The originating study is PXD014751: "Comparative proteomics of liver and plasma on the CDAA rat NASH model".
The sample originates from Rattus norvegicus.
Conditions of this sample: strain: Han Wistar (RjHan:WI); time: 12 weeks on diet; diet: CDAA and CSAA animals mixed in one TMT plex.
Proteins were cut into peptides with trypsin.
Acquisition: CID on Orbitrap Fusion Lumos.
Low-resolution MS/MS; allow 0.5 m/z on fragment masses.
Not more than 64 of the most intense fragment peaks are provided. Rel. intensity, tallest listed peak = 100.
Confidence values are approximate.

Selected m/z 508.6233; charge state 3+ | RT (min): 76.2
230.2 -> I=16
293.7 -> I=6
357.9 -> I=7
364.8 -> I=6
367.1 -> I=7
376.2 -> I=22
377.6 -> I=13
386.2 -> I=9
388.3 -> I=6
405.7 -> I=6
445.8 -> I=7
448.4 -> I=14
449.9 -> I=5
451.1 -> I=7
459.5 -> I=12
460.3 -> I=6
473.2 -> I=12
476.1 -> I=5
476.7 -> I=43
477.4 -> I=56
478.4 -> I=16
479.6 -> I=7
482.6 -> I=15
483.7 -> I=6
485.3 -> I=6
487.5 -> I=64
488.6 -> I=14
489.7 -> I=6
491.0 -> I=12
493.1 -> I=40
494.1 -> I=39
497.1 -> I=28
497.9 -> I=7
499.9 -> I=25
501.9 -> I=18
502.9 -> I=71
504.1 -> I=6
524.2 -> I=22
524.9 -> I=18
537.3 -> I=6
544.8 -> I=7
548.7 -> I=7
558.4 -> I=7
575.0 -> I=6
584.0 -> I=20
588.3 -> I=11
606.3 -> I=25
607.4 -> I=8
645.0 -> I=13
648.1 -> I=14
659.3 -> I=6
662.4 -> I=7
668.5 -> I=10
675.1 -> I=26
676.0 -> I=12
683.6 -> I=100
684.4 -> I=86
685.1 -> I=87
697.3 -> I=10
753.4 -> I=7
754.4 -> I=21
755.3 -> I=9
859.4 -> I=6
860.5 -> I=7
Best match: (tmt)-AREQGFETK(tmt)
P(correct): 99%
Lower-ranked matches: none in contention
Modifications: a TMT 6/10/11-plex tag on the N-terminus and a TMT 6/10/11-plex tag on K9
Chemical formula: C61[13C]8H112N16[15N]2O20
Theoretical neutral mass: 1522.8509 Da
Precursor error: -1.9 ppm
Share of listed intensity explained: 23%
Bonds covered: 6 of 8
Protein match: Adenosine kinase (Adk, Q64640)
Position in protein: 247-255
Measured neutral mass: 1522.848 Da
Order not fixed by the main ion series: A1-E3
Peaks accounted for: 293.7 b3++ | 357.9 b4++ | 376.2 y1 | 386.2 b5++ | 405.7 y5++ | 477.4 y2 | 478.4 y2 13C | 502.9 parent-H2O+++ | 524.2 b7++ | 558.4 a3 | 575.0 b8++ | 588.3 y3-H2O | 606.3 y3 | 607.4 y3 13C